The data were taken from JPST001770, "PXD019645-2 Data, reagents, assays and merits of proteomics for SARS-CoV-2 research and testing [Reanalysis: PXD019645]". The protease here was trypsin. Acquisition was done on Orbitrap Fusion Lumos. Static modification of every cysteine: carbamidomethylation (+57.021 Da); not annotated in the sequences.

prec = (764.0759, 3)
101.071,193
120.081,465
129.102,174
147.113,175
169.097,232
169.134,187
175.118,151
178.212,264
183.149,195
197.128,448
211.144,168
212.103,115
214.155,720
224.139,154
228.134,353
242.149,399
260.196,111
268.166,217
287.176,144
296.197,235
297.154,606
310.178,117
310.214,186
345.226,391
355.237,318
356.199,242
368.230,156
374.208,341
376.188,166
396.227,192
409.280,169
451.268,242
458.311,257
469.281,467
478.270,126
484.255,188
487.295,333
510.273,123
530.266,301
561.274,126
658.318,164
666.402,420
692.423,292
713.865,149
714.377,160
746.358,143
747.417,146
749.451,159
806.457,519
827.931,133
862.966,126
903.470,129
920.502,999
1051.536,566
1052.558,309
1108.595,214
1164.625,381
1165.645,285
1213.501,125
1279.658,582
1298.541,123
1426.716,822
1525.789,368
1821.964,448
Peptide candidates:
1. QLLNPAQVFDLMNGGPHLGLR: 99%
Chemical formula: C102H164N30O28S
Calculated mass: 2289.2052 Da
Explained intensity: 63%
Bonds covered: 15 of 20
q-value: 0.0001
Order not shown by the fragments: Q1-L2, P5-Q7, P16-H17, G19-L20
Marked peaks:
* 101.071 = a1
* 120.081 = imm. F
* 169.097 = int(PA)
* 175.118 = y1
* 212.103 = int(NP)
* 214.155 = a2
* 224.139 = b2-H2O
* 228.134 = int(LN)
* 242.149 = b2
* 297.154 = int(PAQ)
* 345.226 = y3
* 355.237 = b3
* 376.188 = int(FDL)
* 396.227 = int(LNPA)
* 451.268 = b4-H2O
* 458.311 = y4
* 469.281 = b4
* 658.318 = int(PAQVFD)
* 692.423 = y6
* 713.865 = y13^2
* 747.417 = b7-H2O
* 749.451 = y7
* 806.457 = y8
* 903.470 = y9-NH3
* 920.502 = y9
* 1051.536 = y10
* 1108.595 = b10-H2O
* 1164.625 = y11
* 1279.658 = y12
* 1426.716 = y13
* 1525.789 = y14
* 1821.964 = y17